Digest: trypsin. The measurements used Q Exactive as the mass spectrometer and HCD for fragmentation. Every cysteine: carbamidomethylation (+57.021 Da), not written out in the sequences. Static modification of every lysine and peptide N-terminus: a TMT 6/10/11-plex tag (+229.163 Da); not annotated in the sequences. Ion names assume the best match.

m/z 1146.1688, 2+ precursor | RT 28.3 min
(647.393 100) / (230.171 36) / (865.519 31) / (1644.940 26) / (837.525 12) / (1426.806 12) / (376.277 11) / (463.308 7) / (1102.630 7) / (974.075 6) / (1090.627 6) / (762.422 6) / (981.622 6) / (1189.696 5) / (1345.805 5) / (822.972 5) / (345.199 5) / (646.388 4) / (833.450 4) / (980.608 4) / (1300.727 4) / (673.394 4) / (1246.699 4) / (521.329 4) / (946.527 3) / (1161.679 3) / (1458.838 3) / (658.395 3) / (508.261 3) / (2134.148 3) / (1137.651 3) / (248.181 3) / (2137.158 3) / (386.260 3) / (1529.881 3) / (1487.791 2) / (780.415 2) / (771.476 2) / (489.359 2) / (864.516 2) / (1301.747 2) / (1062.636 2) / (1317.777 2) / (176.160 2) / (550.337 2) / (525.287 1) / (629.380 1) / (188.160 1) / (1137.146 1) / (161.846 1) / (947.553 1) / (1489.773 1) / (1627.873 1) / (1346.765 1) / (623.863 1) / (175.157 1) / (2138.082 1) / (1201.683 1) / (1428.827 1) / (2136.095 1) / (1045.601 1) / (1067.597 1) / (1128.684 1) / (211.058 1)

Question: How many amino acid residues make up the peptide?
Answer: It has 15 residues.

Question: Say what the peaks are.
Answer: 376.277 [y1], 463.308 [y2], 550.337 [y3], 647.393 [y4], 762.422 [y5], 833.450 [y6], 946.527 [y7], 1045.601 [y8], 1102.630 [y9], 1201.683 [y10], 1426.806 [y12], 974.075 [y14++], 345.199 [b1], 508.261 [b2], 865.519 [b3], 1090.627 [b5], 1189.696 [b6], 1246.699 [b7], 623.863 [b7++], 1345.805 [b8], 673.394 [b8++], 1529.881 [b10], 1644.940 [b11], 822.972 [b11++], 629.380 [y4-H2O], 837.525 [a3], 1062.636 [a5], 1137.146 [precursor-H2O++], 1137.651 [precursor-NH3++], 521.329 [int. YK], 230.171 [tag ion]

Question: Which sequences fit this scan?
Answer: DYKPQVGVIADPSSK
ID confidence: confident, 99%

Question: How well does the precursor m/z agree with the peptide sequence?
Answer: A theoretical m/z of 1146.1643 puts the error at +3.9 ppm.

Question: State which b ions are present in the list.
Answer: b1, b2, b3, b5, b6, b7, b8, b10 and b11.

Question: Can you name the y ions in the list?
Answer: y1, y2, y3, y4, y5, y6, y7, y8, y9, y10, y12 and y14.

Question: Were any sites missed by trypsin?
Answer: No missed cleavages.